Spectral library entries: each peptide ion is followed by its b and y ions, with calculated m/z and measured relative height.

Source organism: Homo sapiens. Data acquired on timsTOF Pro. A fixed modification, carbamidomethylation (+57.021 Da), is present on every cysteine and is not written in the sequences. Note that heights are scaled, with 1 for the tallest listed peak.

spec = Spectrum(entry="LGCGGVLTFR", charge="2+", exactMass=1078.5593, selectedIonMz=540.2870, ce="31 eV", peaks=[(388.165, 1.00, "b4"), (423.235, 0.05, "y3"), (536.319, 0.53, "y4"), (635.388, 0.77, "y5"), (692.409, 0.47, "y6"), (749.430, 0.65, "y7"), (909.461, 0.63, "y8"), (966.483, 0.41, "y9")])

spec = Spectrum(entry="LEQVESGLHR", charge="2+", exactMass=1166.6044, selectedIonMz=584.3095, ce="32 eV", peaks=[(243.134, 1.00, "b2"), (312.178, 0.58, "y2"), (371.193, 0.62, "b3"), (482.283, 0.67, "y4"), (569.315, 0.85, "y5"), (698.358, 0.77, "y6"), (797.426, 0.16, "y7"), (925.485, 0.36, "y8")])

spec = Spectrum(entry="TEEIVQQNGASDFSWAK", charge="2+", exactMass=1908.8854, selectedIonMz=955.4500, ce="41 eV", peaks=[(360.140, 1.00, "b3"), (404.229, 0.94, "y3"), (473.224, 0.85, "b4"), (491.261, 0.39, "y4"), (572.293, 0.42, "b5"), (638.330, 0.44, "y5"), (753.357, 0.38, "y6"), (828.410, 0.21, "b7"), (840.389, 0.41, "y7"), (911.426, 0.30, "y8"), (968.447, 0.29, "y9"), (999.474, 0.35, "b9"), (1070.511, 0.31, "b10"), (1082.490, 0.51, "y10"), (1210.549, 0.21, "y11"), (1338.607, 0.62, "y12"), (1437.676, 0.27, "y13"), (1679.802, 0.30, "y15")])

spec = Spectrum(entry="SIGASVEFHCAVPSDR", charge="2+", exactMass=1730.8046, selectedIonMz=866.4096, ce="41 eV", peaks=[(474.231, 0.54, "y4"), (515.282, 0.56, "b6"), (573.299, 0.84, "y5"), (644.325, 1.00, "b7"), (804.367, 0.83, "y7"), (941.426, 0.73, "y8"), (1088.483, 0.34, "b10"), (1088.494, 0.24, "y9"), (1217.537, 0.21, "y10"), (1258.589, 0.52, "b12"), (1316.605, 0.29, "y11"), (1403.637, 0.46, "y12"), (1531.696, 0.41, "y14")])

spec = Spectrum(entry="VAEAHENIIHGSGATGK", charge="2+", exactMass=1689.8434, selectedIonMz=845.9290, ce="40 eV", peaks=[(300.155, 0.66, "b3"), (371.193, 1.00, "b4"), (433.241, 0.57, "y5"), (508.251, 0.86, "b5"), (520.273, 0.99, "y6"), (577.294, 0.89, "y7"), (637.294, 0.65, "b6"), (714.353, 0.93, "y8"), (751.337, 0.98, "b7"), (827.437, 0.71, "y9"), (864.421, 0.73, "b8"), (940.521, 0.62, "y10"), (977.505, 0.42, "b9"), (1054.564, 0.33, "y11"), (1114.564, 0.28, "b10"), (1183.607, 0.54, "y12"), (1258.617, 0.10, "b12"), (1315.639, 0.44, "b13"), (1320.666, 0.18, "y13")])

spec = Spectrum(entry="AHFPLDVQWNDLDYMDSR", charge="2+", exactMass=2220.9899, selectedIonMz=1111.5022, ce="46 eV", peaks=[(356.172, 0.66, "b3"), (566.309, 0.77, "b5"), (671.282, 0.43, "y5"), (681.336, 0.75, "b6"), (1014.420, 0.54, "y8"), (1094.542, 1.00, "b9")])

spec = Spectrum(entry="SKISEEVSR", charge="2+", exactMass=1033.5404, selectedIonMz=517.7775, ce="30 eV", peaks=[(262.151, 0.79, "y2"), (490.262, 0.64, "y4"), (706.337, 1.00, "y6"), (773.404, 0.38, "b7"), (819.421, 0.62, "y7"), (860.436, 0.91, "b8")])

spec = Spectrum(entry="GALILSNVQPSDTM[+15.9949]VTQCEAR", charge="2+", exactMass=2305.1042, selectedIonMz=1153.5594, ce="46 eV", peaks=[(535.229, 0.93, "y4"), (555.350, 0.86, "b6"), (764.336, 0.75, "y6"), (768.461, 0.43, "b8"), (896.520, 0.99, "b9"), (993.573, 0.48, "b10"), (1111.487, 0.55, "y9"), (1226.514, 0.60, "y10"), (1296.679, 1.00, "b13"), (1410.599, 0.74, "y12")])

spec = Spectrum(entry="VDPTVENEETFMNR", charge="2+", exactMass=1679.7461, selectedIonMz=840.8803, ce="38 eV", peaks=[(289.162, 1.00, "y2"), (413.203, 0.76, "b4"), (512.271, 0.82, "b5"), (641.314, 0.65, "b6"), (668.318, 0.51, "y5"), (797.361, 0.44, "y6"), (884.400, 0.89, "b8"), (926.404, 0.53, "y7"), (1040.447, 0.83, "y8"), (1169.489, 0.54, "y9"), (1268.558, 0.26, "y10")])

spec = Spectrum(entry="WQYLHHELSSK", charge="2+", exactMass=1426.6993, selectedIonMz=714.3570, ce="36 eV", peaks=[(315.145, 1.00, "b2"), (478.208, 0.86, "b3"), (700.362, 0.68, "y6"), (837.421, 0.20, "y7"), (950.505, 0.70, "y8"), (1107.537, 0.67, "b8"), (1113.569, 0.52, "y9")])

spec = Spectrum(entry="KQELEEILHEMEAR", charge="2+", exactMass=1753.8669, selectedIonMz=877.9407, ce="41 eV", peaks=[(257.161, 0.07, "b2"), (628.330, 0.45, "b5"), (635.282, 0.74, "y5"), (757.373, 1.00, "b6"), (772.341, 0.70, "y6"), (870.457, 0.66, "b7"), (885.425, 0.57, "y7"), (1127.551, 0.31, "y9"), (1256.594, 0.65, "y10"), (1369.678, 0.19, "y11"), (1498.721, 0.21, "y12")])